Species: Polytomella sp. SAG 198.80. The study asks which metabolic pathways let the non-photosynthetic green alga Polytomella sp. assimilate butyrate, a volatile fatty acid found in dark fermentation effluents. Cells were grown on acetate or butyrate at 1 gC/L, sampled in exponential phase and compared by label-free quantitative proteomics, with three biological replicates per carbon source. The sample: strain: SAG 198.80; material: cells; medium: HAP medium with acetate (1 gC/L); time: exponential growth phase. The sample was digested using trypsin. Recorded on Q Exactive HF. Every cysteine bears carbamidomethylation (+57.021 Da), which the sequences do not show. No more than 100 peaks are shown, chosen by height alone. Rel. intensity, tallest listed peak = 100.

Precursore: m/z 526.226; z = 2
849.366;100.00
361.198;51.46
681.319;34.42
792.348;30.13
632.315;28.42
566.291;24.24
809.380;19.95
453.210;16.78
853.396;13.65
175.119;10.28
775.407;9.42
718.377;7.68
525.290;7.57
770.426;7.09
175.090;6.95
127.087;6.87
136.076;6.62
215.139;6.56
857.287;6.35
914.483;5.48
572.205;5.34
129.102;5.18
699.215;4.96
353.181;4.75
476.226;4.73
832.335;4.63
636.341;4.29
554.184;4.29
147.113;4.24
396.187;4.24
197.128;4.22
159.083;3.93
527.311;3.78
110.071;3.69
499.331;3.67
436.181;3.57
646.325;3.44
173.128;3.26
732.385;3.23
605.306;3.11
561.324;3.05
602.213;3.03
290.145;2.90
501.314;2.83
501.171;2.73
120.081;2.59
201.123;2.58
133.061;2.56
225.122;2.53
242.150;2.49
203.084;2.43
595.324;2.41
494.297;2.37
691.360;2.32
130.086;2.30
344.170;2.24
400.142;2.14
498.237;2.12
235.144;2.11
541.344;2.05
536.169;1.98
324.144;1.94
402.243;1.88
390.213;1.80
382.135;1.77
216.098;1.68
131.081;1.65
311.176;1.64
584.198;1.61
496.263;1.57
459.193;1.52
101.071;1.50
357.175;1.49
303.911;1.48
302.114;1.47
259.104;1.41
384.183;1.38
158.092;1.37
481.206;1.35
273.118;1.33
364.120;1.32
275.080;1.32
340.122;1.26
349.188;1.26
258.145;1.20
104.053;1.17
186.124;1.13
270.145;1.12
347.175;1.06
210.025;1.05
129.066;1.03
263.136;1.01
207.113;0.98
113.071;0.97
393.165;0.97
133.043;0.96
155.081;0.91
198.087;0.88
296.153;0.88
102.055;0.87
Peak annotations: 175.119 (y1 +R); 361.198 (y2 +W); 476.226 (y3 +D); 632.315 (y5 +GV); 792.348 (y6 +C); 849.366 (y7 +G); 203.084 (b2 +AM); 158.092 (y1-NH3); 344.170 (y2-NH3); 459.193 (y3-NH3); 832.335 (y7-NH3); 175.090 (a2); 275.080 (int GCG); 302.114 (int DW); 104.053 (immonium M); 133.043 (immonium C(cam))
Proposed peptides:
1. AMGCGVDWR - 99%
Mods: only the fixed ones
Molecular formula: C43H66N14O13S2
Bonds covered: 6 of 8
Further peaks fit a co-eluting peptide: ELQDLYDR (2+), giving 290.145 (y2); 453.210 (y3); 566.291 (y4); 681.319 (y5); 809.380 (y6)